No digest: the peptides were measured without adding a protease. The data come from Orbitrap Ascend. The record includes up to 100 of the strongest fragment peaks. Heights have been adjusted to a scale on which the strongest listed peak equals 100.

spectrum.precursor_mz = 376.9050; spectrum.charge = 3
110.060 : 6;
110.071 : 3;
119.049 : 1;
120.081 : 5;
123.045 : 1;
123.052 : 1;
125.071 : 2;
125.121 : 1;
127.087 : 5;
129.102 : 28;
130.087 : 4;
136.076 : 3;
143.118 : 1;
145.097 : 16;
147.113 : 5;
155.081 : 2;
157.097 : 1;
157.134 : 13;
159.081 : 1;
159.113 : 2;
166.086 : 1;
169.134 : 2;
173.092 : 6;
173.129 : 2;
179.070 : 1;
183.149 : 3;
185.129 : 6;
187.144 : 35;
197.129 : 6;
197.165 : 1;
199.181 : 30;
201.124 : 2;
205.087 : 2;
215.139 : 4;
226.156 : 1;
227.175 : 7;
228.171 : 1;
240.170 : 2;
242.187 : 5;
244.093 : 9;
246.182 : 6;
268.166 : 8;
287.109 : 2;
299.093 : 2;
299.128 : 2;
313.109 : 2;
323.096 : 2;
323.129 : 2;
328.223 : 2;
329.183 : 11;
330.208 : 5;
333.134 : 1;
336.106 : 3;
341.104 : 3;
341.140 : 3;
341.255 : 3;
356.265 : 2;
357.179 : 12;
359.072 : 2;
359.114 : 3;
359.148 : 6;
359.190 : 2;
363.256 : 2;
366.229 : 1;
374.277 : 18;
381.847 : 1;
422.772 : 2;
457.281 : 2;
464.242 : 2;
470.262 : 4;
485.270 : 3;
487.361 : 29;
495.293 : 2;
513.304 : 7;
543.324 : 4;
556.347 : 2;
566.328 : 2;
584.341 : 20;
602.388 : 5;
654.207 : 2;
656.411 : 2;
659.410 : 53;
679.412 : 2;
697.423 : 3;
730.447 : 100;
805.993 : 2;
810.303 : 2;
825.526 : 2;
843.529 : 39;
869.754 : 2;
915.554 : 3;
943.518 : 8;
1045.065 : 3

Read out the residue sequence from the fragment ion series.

The precursor has m/z 376.9050 and charge 3+, which gives a neutral mass of 1127.693 Da.

Here is the y series, read from the C-terminus and starting from water plus a proton (19.018):
y1 147.113: +128.095 = K
y2 246.182: +99.069 = V
y3 374.277: +128.095 = K
y4 487.361: +113.084 = L/I
y5 602.388: +115.027 = D
y6 659.410: +57.022 = G
y7 730.447: +71.037 = A
y8 843.529: +113.082 = L/I
Beyond the last y ion, up to the whole peptide (MH+): 285.17 = a gap, left open

These steps get as far as {285.17}LAGDLKVK, leaving the gaps open. Leu and Ile weigh the same, so both are written L.

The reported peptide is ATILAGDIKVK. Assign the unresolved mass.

ATI weighs 285.169, for the gap of 285.17.
Calculated mass 1127.691 Da; observed 1127.693 Da.

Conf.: 99%
Annotation:
129.102 → y1-H2O
130.087 → y1-NH3
145.097 → a2
147.113 → y1
155.081 → b2-H2O
157.134 → internal LA-CO
173.092 → b2
185.129 → internal LA
187.144 → internal TI-CO
197.129 → internal TI-H2O
199.181 → internal IL-CO
215.139 → internal TI
227.175 → internal IL
228.171 → y2-H2O
242.187 → internal IK
244.093 → internal AGD
246.182 → y2
268.166 → b3-H2O
328.223 → internal TIL
330.208 → y6++
341.255 → internal IKV
356.265 → y3-H2O
357.179 → internal LAGD
374.277 → y3
487.361 → y4
602.388 → y5
659.410 → y6
730.447 → y7
825.526 → y8-H2O
843.529 → y8